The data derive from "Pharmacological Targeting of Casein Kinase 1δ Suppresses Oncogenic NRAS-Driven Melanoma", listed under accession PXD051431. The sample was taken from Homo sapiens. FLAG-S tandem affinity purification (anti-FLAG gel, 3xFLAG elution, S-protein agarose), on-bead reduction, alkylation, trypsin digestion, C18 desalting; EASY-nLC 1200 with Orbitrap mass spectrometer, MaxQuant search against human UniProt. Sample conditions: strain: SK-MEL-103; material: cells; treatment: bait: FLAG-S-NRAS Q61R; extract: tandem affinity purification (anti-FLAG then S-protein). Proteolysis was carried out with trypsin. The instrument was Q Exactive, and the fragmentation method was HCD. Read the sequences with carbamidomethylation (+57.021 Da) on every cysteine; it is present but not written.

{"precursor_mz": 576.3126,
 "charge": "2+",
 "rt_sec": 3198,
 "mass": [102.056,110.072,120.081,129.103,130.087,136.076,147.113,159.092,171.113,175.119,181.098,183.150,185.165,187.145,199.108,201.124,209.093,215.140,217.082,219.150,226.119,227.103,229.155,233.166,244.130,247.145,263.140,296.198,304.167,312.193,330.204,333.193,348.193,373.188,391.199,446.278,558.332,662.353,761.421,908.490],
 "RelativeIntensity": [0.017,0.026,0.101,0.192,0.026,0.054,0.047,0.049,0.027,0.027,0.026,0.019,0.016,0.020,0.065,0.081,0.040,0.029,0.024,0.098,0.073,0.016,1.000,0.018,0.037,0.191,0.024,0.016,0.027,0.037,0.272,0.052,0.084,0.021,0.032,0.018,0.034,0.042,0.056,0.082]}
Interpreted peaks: E immonium = 102.056, F immonium = 120.081, y1-H2O = 129.103, y1-NH3 = 130.087, y1 = 147.113, W immonium = 159.092, b2-H2O = 226.119, b2-NH3 = 227.103, b2 = 244.130, y2 = 333.193, b3-H2O = 373.188, b3 = 391.199, y3 = 446.278, y5 = 662.353, y6 = 761.421, y7 = 908.490
Match: DKFVSELWK - 99%
PTMs: none
Chemical formula: C55H82N12O15
Matched intensity: 28%
Bond coverage: 6 of 8
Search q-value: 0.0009
Protein match: Myosin-9 (MYH9, P35579)
Residues: 605-613
Stretches of unproven order: D1-K2, S5-E6